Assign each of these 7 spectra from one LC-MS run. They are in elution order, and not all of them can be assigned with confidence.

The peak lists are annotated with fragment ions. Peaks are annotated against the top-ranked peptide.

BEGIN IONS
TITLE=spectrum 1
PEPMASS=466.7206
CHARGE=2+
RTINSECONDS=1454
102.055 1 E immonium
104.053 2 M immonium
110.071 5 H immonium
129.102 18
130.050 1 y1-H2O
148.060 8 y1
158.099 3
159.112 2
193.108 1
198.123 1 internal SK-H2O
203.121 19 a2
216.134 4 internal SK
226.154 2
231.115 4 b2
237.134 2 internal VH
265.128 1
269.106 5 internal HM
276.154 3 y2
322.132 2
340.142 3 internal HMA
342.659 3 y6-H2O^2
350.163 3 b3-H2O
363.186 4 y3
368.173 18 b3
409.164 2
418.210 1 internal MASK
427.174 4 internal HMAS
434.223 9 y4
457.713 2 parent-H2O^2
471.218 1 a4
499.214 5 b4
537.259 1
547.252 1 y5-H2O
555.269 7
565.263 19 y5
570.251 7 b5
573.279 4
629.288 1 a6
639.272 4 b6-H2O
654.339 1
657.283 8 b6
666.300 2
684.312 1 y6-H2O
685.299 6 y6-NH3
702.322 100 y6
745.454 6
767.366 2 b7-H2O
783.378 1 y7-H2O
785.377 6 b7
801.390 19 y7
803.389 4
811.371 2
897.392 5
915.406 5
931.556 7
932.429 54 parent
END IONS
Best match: MVHMASKE
Confidence in the match: 98%
Lower-ranked matches: -
Bond coverage: 7 of 7 | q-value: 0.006 | Taxon: Bos taurus | Order not shown by the fragments: none

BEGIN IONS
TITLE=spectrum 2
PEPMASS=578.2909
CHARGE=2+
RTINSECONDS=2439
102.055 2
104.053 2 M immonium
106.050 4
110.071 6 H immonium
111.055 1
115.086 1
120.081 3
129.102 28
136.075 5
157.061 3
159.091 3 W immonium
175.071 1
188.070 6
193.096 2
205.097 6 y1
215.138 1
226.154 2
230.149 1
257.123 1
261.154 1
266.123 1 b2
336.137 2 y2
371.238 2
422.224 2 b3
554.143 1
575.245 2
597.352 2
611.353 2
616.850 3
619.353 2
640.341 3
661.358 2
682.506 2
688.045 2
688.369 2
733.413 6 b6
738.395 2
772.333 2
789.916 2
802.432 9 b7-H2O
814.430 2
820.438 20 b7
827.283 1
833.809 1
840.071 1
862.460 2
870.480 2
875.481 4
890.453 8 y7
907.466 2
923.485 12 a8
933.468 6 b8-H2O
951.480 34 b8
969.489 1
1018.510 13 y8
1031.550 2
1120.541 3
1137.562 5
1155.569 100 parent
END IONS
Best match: HQRPITSMW
Confidence in the match: 95%
Lower-ranked matches: -
Bond coverage: 6 of 8 | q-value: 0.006 | Order not shown by the fragments: P4-T6

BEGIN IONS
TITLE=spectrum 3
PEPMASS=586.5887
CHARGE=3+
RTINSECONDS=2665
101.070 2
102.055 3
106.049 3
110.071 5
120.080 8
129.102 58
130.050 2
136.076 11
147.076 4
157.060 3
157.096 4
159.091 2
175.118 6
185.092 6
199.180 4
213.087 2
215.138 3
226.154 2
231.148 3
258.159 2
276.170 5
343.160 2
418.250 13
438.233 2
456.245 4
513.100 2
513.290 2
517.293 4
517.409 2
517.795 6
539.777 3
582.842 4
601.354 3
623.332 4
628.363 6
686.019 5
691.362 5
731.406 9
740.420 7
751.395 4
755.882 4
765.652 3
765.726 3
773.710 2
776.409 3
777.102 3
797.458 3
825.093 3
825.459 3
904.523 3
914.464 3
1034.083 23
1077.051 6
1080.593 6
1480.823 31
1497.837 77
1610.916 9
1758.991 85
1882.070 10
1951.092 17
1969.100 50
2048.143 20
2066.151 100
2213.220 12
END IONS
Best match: unidentified

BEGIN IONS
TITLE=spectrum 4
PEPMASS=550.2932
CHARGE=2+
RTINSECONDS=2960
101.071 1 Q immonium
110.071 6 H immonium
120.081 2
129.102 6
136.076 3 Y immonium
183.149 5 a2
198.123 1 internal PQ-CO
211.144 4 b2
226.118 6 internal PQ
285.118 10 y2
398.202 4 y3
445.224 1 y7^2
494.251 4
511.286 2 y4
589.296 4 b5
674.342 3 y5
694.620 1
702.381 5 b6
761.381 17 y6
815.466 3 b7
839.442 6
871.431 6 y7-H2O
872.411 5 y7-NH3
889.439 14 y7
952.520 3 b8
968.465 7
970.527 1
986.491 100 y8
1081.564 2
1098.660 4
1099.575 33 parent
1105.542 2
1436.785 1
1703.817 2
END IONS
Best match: LPQSYLIHE
Confidence in the match: 99%
Lower-ranked matches: -
Bond coverage: 8 of 8 | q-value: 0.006 | Taxon: Bos taurus | Order not shown by the fragments: none

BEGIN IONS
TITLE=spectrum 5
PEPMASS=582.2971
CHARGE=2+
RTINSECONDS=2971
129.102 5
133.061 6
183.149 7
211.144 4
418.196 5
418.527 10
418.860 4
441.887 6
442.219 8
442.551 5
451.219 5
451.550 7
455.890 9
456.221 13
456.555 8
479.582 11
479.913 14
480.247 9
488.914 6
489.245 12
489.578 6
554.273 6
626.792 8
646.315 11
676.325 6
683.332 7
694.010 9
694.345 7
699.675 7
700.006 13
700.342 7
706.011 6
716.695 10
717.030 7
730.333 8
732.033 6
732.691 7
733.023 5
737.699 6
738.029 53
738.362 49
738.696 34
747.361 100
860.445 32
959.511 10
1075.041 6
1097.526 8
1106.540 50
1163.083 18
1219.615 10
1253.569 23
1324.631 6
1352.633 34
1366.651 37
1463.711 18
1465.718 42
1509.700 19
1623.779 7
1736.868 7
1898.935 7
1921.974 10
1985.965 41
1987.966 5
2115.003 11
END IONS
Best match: no reliable match
Seems to contain ions of: LPQSYLIHEHM[Oxidation]VITDRIEN (4+), giving y1 133.061 | b2 211.144 | y5 646.315 | y6 747.361 | y7 860.445 | y8 959.511 | y15 1898.935 | y16 1985.965

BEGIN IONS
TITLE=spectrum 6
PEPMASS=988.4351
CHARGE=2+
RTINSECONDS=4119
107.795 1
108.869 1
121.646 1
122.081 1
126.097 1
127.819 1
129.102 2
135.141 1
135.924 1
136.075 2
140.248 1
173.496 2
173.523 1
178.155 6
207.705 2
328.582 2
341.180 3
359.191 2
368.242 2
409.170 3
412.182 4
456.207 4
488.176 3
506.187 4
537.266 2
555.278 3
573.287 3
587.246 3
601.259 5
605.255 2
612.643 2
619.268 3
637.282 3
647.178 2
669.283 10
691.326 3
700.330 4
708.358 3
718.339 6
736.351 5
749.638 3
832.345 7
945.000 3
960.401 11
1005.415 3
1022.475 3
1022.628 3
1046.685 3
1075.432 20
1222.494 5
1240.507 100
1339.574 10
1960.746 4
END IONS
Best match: no peptide assigned

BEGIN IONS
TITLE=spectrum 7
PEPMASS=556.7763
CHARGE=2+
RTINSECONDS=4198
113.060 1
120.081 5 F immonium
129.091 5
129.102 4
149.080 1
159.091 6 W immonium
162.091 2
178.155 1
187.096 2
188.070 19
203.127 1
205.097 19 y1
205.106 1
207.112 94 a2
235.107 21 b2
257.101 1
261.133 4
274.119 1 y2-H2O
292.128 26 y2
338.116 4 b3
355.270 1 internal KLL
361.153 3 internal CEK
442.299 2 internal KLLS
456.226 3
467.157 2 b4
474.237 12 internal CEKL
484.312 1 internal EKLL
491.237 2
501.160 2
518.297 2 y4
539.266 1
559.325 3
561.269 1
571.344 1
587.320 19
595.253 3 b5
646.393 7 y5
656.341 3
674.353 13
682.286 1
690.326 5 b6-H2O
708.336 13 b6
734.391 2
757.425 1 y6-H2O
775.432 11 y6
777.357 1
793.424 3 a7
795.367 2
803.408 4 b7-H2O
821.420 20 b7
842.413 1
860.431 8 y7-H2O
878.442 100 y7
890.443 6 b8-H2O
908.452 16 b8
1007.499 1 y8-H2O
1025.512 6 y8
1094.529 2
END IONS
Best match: SFCEKLLSW
Confidence in the match: 99%
Lower-ranked matches: -
Bond coverage: 8 of 8 | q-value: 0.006 | Taxon: Bos taurus | Order not shown by the fragments: none

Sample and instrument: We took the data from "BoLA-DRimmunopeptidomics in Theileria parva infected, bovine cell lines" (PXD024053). Sampled organism(s): Bos taurus. The experiment did not involve protease digestion of the sample.